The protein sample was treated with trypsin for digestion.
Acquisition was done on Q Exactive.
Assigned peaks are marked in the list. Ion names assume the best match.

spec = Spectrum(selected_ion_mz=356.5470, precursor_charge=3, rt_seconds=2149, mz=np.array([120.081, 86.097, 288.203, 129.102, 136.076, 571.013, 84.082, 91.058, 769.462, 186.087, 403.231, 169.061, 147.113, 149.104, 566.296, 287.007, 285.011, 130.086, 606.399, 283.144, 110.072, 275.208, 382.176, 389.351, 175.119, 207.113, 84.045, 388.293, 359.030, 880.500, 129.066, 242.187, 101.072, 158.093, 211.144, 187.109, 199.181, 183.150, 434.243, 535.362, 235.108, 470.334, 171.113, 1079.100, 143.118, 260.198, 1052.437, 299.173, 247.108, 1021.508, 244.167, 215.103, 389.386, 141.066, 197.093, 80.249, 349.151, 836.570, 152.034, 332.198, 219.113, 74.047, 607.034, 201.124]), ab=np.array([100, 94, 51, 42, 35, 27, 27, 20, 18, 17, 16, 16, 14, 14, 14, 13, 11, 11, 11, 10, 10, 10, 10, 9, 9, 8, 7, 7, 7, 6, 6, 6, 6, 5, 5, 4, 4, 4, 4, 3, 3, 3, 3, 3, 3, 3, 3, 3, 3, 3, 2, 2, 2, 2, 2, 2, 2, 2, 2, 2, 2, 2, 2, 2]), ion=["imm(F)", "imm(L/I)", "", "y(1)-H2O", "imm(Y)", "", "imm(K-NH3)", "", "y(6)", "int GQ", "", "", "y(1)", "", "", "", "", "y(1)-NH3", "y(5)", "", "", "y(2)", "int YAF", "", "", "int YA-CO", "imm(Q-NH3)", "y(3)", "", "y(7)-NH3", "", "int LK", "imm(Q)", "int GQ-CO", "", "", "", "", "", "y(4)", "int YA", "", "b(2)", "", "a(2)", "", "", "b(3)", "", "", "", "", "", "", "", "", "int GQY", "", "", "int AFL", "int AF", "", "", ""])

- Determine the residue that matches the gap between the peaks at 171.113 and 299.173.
  The match is glutamine (Q): gap 128.060, residue mass 128.059.

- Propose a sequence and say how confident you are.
  - LGQYAFLKK (very strong)

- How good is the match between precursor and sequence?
  The calculated value is m/z 356.5464, and the resulting error is +1.5 ppm.

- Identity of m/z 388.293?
  m/z: 388.293 | Ion: y(3) | Description: the last 3 residues (LKK), charge 1+

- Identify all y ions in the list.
  y1, y2, y3, y4, y5 and y6.